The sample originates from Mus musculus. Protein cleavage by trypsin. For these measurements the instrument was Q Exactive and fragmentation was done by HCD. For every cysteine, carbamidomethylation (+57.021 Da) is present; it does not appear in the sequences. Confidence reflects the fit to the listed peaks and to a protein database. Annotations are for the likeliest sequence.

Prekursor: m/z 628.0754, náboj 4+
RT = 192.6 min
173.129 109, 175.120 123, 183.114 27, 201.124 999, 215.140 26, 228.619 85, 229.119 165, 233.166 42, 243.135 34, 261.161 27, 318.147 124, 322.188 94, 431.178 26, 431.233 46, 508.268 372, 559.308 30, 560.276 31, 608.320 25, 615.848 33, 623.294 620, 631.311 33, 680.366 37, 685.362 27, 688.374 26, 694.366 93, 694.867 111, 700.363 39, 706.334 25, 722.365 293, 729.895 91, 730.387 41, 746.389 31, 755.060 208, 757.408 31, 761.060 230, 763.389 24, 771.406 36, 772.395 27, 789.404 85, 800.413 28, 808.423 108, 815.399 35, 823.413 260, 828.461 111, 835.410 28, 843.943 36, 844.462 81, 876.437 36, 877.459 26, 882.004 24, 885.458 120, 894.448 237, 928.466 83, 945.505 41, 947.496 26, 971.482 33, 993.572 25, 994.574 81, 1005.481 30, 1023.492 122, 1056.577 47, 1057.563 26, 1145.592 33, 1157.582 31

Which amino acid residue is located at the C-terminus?
Arginine (R)

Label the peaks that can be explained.
y(1)+ +R 175.120
y(2)+ +F 322.188
y(3)+ +W 508.268
y(4)+ +D 623.294
y(5)+ +V 722.365
y(6)+ +T 823.413
y(7)+ +A 894.448
y(8)+ +E 1023.492
y(19)+++ 761.060
b(2)+ +DI 229.119
b(4)+ +SD 431.178
b(7)+ +VER 815.399
b(8)+ +L 928.466
b(9)+ +K 1056.577
b(14)++ 808.423
b(15)++ +A 843.943
y(7)-H2O+ 876.437
y(8)-H2O+ 1005.481
y(9)-NH3++ 560.276
b(16)-H2O++ 885.458
a(2)+ 201.124
int LE-CO 215.140
int LE 243.135
int PGY 318.147
int PGYL 431.233
int PGYLEA 631.311

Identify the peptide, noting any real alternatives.
DISDVERLKPGYLEATVDWFR
Certainty: secure, 99%
Other candidates: none

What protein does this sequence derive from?
Inorganic pyrophosphatase (Ppa1, Q9D819), residues 171 to 191.

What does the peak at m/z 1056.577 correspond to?
The peak at m/z 1056.577 comes from b(9)+, that is, the first 9 residues (DISDVERLK), charge 1+.

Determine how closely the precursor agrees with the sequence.
Expected m/z 628.0735; deviation +3.0 ppm.